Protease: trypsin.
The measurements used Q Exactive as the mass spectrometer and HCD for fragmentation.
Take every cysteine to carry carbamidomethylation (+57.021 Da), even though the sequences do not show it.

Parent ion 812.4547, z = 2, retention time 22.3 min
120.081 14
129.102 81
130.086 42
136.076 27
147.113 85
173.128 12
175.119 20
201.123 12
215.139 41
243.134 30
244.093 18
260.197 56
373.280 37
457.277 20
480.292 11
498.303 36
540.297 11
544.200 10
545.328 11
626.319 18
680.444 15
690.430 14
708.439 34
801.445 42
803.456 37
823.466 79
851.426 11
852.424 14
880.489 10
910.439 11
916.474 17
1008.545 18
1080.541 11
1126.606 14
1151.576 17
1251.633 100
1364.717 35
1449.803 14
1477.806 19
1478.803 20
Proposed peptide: ELVRPIN[+0.9840]GQAGDLLK (prob. 99%)
Modified residues: deamidation on N7; Molecular formula: C71H122N20O23; Calculated mass: 1622.8992 Da; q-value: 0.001; Measured neutral mass: 1622.895 Da; Order not fixed by the main ion series: E1-L2, V3-R4, P5-I6, G11-D12
Interpreted peaks:
120.081 14 unassigned
129.102 81 y1-H2O+
130.086 42 y1-NH3+
136.076 27 unassigned
147.113 85 y1+
173.128 12 unassigned
175.119 20 unassigned
201.123 12 unassigned
215.139 41 a2+
243.134 30 b2+
244.093 18 internal AGD
260.197 56 y2+
373.280 37 y3+
457.277 20 unassigned
480.292 11 b4-H2O+
498.303 36 b4+
540.297 11 b10++
544.200 10 unassigned
545.328 11 y5+
626.319 18 b12++
680.444 15 a6+
690.430 14 b6-H2O+
708.439 34 b6+
801.445 42 y8+
803.456 37 parent-H2O++
823.466 79 b7+
851.426 11 unassigned
852.424 14 unassigned
880.489 10 b8+
910.439 11 unassigned
916.474 17 y9+
1008.545 18 b9+
1080.541 11 unassigned
1126.606 14 y11+
1151.576 17 unassigned
1251.633 100 b12+
1364.717 35 b13+
1449.803 14 a14+
1477.806 19 b14+
1478.803 20 b14+ isotope